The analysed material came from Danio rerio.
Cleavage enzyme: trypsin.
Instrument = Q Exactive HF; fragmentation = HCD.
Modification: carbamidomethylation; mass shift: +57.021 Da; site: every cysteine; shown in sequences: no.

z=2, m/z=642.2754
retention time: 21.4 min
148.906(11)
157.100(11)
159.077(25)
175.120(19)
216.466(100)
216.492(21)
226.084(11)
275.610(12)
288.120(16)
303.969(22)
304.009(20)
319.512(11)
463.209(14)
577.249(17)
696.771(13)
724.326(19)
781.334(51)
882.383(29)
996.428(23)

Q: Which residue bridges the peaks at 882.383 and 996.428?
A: Delta = 114.045; match: asparagine (N) (residue mass 114.043).

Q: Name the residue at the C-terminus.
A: It is arginine (R).

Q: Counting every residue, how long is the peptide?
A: Its length is 11 residues.

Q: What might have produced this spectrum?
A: SAENTGFNCQR
Posterior probability: 99%
Runners-up: nothing close

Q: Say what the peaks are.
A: 159.08: b2 | 175.12: y1 | 288.12: b3 | 463.21: y3 | 577.25: y4 | 724.33: y5 | 781.33: y6 | 882.38: y7 | 996.43: y8

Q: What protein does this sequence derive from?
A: Anion exchange protein (slc4a10a, A0A8M9PV93), residues 5 to 15.